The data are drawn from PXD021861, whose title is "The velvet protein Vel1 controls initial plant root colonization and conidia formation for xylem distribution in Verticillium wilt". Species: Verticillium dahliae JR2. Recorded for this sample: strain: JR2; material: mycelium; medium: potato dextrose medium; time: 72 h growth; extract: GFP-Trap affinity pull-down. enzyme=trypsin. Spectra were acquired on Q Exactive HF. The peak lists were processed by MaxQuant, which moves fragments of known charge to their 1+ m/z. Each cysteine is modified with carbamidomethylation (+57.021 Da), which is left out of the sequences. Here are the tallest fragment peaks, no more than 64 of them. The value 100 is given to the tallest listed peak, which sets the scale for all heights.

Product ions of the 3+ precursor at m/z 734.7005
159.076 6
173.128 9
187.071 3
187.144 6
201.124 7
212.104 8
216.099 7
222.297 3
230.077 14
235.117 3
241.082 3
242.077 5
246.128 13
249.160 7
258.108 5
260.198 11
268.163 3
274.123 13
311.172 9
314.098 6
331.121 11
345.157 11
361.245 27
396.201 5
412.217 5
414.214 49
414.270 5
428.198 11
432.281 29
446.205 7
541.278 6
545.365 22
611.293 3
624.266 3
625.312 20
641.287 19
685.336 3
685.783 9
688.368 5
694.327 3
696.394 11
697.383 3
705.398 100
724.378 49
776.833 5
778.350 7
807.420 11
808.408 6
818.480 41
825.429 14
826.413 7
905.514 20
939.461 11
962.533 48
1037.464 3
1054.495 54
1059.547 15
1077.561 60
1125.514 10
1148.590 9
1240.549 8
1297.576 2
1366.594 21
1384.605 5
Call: IYHPNVTNDADGSICLATLK - very high
PTMs: only the fixed ones | Chemical formula: C95H152N26O32S | Theoretical neutral mass: 2201.0787 Da | Precursor error: +0.5 ppm | Explained intensity: 87% | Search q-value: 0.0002
Interpreted peaks:
159.076 6 DA-CO internal
173.128 9 VT-CO internal
187.071 3 DA internal
187.144 6 unassigned
201.124 7 VT internal
212.104 8 PN internal
216.099 7 TN internal
222.297 3 unassigned
230.077 14 ND internal
235.117 3 HP internal
241.082 3 unassigned
242.077 5 unassigned
246.128 13 IC-CO internal
249.160 7 a2
258.108 5 unassigned
260.198 11 y2
268.163 3 unassigned
274.123 13 IC internal
311.172 9 PNV internal
314.098 6 unassigned
331.121 11 unassigned
345.157 11 CLA internal
361.245 27 y3
396.201 5 b3-H2O
412.217 5 PNVT internal
414.214 49 b3
414.270 5 y4-H2O
428.198 11 unassigned
432.281 29 y4
446.205 7 CLAT internal
541.278 6 unassigned
545.365 22 y5
611.293 3 unassigned
624.266 3 unassigned
625.312 20 b5
641.287 19 PNVTND internal
685.336 3 unassigned
685.783 9 unassigned
688.368 5 y6-NH3
694.327 3 unassigned
696.394 11 unassigned
697.383 3 unassigned
705.398 100 y6
724.378 49 b6
776.833 5 unassigned
778.350 7 unassigned
807.420 11 b7-H2O
808.408 6 b7-NH3
818.480 41 y7
825.429 14 b7
826.413 7 unassigned
905.514 20 y8
939.461 11 b8
962.533 48 y9
1037.464 3 b9-NH3
1054.495 54 b9
1059.547 15 y10-H2O
1077.561 60 y10
1125.514 10 unassigned
1148.590 9 y11
1240.549 8 b11
1297.576 2 b12
1366.594 21 b13-H2O
1384.605 5 b13